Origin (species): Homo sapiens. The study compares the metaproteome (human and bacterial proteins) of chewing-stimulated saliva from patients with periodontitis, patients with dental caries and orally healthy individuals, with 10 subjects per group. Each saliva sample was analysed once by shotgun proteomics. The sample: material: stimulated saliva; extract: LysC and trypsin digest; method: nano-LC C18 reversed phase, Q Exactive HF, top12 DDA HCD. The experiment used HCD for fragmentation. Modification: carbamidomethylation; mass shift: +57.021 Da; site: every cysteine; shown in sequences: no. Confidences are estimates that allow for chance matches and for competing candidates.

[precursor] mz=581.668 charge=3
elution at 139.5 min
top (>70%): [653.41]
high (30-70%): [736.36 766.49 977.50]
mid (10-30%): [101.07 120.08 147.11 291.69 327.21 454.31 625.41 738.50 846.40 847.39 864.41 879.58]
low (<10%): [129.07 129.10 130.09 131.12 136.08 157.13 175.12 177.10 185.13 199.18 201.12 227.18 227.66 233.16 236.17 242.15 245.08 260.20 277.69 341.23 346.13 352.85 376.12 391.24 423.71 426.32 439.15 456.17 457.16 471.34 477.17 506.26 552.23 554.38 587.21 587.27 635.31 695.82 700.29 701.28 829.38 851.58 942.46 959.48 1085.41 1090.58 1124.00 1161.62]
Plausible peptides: {"RALLQAILQTEDMLK": "99%"}
Molecular formula: C76H135N21O23S; Cleavages seen: 12 of 14; Protein match: Desmoplakin (DSP, P15924); Species: Homo sapiens
Interpreted peaks:
147.11 y1
260.20 y2
391.24 y3
506.26 y4
635.31 y5
736.36 y6
864.41 y7
977.50 y8
1090.58 y9
1161.62 y10
341.23 b3
454.31 b4
227.66 b4++
291.69 b5++
653.41 b6
327.21 b6++
766.49 b7
879.58 b8
129.10 y1-H2O
130.09 y1-NH3
846.40 y7-H2O
847.39 y7-NH3
423.71 y7-H2O++
426.32 a4
625.41 a6
738.50 a7
851.58 a8
157.13 internal-AL-CO
185.13 internal-AL
199.18 internal-LL-CO
227.18 internal-LL
242.15 internal-LQ
245.08 internal-ED
346.13 internal-TED
376.12 internal-EDM
477.17 internal-TEDM
101.07 immonium Q